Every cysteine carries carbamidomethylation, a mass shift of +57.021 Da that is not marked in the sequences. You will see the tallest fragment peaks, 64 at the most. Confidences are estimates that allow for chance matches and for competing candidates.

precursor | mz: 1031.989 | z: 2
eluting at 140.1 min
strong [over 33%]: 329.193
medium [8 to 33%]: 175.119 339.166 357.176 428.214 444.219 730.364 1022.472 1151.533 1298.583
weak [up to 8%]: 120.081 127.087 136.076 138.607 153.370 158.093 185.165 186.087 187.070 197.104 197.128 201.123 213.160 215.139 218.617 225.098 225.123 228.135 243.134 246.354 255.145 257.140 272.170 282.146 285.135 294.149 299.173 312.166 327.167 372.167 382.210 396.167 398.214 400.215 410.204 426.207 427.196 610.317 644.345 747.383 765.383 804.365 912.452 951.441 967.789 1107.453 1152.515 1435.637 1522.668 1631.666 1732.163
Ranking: {"ELNALSHFEAFCSLN[Deamidated]GPR": 0.99}
Explained intensity: 79% | Backbone bonds with an ion: 14 of 17 | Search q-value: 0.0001 | From protein: Dihydroorotase (pyrC, B4EYX5) | Stretches of unproven order: E1-L2, C12-L14
Assigned peaks: 329.193 y3, 339.166 b3-H2O, 357.176 b3, 428.214 b4, 444.219 y4, 175.119 y1, 1022.472 y9, 1298.583 y11, 225.098 int. SH, 1522.668 y13, 299.173 int. LNA, 410.204 b4-H2O, 215.139 a2, 186.087 int. NA, 120.081 imm F, 225.123 b2-H2O, 1435.637 y12, 243.134 b2, 804.365 y7, 372.167 int. SHF, 312.166 y3-NH3, 951.441 y8, 747.383 b7-H2O, 158.093 y1-NH3, 426.207 y4-H2O, 765.383 b7, 255.145 y2-NH3, 272.170 y2, 197.104 int. SH-CO, 228.135 int. LN, 285.135 int. HF, 257.140 int. HF-CO, 610.317 b6-H2O, 912.452 b8, 427.196 y4-NH3, 201.123 int. LS

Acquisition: The study's record names Candida albicans and Proteus mirabilis HI4320. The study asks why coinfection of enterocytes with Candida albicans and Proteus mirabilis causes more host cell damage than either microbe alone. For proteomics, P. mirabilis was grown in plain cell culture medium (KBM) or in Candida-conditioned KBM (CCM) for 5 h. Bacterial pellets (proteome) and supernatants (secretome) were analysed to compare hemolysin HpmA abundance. The peptides result from digestion with trypsin. Instrument | Q Exactive HF.